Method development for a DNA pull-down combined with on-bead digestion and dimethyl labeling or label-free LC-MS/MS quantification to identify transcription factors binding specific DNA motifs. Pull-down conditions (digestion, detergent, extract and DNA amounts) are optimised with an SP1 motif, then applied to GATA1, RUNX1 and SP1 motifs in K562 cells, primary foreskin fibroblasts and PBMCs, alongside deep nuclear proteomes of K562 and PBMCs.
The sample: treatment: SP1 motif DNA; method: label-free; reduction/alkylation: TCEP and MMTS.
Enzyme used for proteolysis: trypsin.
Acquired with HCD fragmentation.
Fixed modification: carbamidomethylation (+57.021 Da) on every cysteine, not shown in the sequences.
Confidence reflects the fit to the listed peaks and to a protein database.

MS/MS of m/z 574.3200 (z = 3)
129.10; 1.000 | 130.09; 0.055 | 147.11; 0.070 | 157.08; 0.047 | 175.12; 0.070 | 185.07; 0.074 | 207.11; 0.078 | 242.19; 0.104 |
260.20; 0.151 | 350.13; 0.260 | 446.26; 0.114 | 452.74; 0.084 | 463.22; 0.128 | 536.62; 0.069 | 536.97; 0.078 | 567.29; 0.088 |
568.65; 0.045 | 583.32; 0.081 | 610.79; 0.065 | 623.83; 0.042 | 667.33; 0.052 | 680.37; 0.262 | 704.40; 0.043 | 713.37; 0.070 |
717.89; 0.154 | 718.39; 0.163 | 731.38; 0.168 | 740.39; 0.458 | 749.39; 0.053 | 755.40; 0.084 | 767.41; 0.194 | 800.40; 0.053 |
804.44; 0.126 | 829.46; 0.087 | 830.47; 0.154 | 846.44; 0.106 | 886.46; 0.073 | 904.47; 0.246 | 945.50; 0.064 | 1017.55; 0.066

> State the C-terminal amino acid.
Lysine, symbol K.

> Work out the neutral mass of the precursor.
1719.938 Da, which is the difference m/z − 1.00728 multiplied by 3.

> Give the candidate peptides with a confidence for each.
IKSFDLIHSPHGELK
Confidence in the match: 99%

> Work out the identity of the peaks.
129.10 (y1-H2O), 130.09 (y1-NH3), 147.11 (y1), 242.19 (b2), 260.20 (y2), 350.13 (int. SFD), 446.26 (y4), 452.74 (y8++), 463.22 (int. SFDL), 536.62 (y14+++), 568.65 (parent-NH3+++), 583.32 (y5), 680.37 (y6), 704.40 (b6), 731.38 (b13++), 740.39 (y13++), 749.39 (y7-H2O), 767.41 (y7), 804.44 (y14++), 886.46 (y8-H2O), 904.47 (y8), 1017.55 (y9)